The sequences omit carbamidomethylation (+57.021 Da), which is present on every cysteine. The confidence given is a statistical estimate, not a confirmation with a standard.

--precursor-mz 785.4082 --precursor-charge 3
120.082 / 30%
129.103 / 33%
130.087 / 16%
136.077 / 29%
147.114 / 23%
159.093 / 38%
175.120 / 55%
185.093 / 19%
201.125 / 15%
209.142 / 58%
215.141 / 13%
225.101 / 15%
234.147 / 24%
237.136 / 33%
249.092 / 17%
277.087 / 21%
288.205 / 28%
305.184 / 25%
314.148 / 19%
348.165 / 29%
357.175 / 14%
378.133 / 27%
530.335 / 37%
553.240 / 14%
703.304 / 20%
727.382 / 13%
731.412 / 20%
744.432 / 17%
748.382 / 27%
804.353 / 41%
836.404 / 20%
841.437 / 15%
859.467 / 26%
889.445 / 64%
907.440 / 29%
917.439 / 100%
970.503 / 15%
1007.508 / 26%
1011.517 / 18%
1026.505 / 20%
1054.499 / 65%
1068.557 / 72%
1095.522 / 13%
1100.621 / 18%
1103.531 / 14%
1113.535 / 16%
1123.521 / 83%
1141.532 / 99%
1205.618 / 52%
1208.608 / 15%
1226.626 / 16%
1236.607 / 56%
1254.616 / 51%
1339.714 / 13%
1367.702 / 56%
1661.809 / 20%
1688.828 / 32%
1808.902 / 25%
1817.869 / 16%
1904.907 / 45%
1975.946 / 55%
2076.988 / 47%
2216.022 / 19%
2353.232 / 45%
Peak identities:
mz,ion
147.11,y1
234.15,y2
305.18,y3
731.41,y7
859.47,y8
1100.62,y10
703.30,b7
804.35,b8
917.44,b9
1054.50,b10
1141.53,b11
1254.62,b12
1367.70,b13
748.38,b14(2+)
1808.90,b17
129.10,y1-H2O
130.09,y1-NH3
201.13,y4-NH3(2+)
970.50,y9-NH3
1123.52,b11-H2O
1236.61,b12-H2O
889.45,a9
1026.51,a10
1113.54,a11
1226.63,a12
1339.71,a13
215.14,internal-TL
225.10,internal-HS
314.15,internal-QQG
Best match: RGDTSGETLHSLIQQGQQIASK 99%
Modified residues: none | Monoisotopic mass: 2353.1986 Da | Error: +1.8 ppm | Share of listed intensity explained: 50% | Bond coverage: 13 of 21 | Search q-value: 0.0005 | Source protein: Rho GTPase-activating protein 35 (ARHGAP35, Q9NRY4) | Precursor neutral mass: 2353.203 Da

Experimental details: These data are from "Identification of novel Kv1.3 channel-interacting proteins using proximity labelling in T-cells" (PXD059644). The sample originates from Homo sapiens. Proximity-labelling proteomics to find proteins interacting with the Kv1.3 potassium channel in Jurkat T cells. TurboID was fused to the N or C terminus of Kv1.3, or to a C-terminal fusion lacking the PDZ-binding motif, and stably expressed. Biotinylated proteins (streptavidin pull-down) and whole-cell proteomes were compared with untransduced control cells (n=3 per group). The sample was digested using trypsin. Acquired on Q Exactive. The peak lists were processed by MaxQuant, which moves fragments of known charge to their 1+ m/z.